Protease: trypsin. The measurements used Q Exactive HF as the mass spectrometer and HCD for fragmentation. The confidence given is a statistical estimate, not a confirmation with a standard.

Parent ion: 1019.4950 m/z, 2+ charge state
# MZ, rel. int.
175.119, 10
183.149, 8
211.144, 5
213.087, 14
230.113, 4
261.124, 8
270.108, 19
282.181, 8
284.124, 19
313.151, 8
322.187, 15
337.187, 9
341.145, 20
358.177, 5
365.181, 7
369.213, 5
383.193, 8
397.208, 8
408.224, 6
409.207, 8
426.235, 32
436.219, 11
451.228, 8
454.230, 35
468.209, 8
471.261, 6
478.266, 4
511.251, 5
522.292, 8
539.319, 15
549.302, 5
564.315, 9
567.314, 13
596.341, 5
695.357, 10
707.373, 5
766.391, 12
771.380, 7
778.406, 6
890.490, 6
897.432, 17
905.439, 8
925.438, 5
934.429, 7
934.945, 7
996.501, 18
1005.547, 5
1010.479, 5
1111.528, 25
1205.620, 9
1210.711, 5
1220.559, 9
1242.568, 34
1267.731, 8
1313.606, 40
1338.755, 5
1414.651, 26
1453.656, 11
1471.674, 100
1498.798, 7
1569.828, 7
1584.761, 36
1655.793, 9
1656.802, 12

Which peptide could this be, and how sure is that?
IGPDALGTAMDVMAMLEFR
Confidence in the match: 0.99
Not ruled out: -

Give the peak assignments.
| m/z | ion |
|---|---|
| 175.119 | y1+ |
| 322.187 | y2+ |
| 451.228 | y3+ |
| 564.315 | y4+ |
| 695.357 | y5+ |
| 766.391 | y6+ |
| 897.432 | y7+ |
| 996.501 | y8+ |
| 1111.528 | y9+ |
| 1242.568 | y10+ |
| 1313.606 | y11+ |
| 1414.651 | y12+ |
| 1471.674 | y13+ |
| 1584.761 | y14+ |
| 1655.793 | y15+ |
| 383.193 | b4+ |
| 454.230 | b5+ |
| 567.314 | b6+ |
| 1453.656 | y13-H2O+ |
| 925.438 | y17-H2O++ |
| 365.181 | b4-H2O+ |
| 436.219 | b5-H2O+ |
| 549.302 | b6-H2O+ |
| 707.373 | b8-H2O+ |
| 778.406 | b9-H2O+ |
| 426.235 | a5+ |
| 539.319 | a6+ |
| 213.087 | internal-PD |
| 230.113 | internal-GTA |
| 270.108 | internal-GPD |
| 284.124 | internal-PDA |
| 341.145 | internal-GPDA |
| 397.208 | internal-PDAL |
| 1656.802 | y15+ isotope |

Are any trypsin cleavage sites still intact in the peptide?
No missed sites.

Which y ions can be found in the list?
y1, y2, y3, y4, y5, y6, y7, y8, y9, y10, y11, y12, y13, y14 and y15.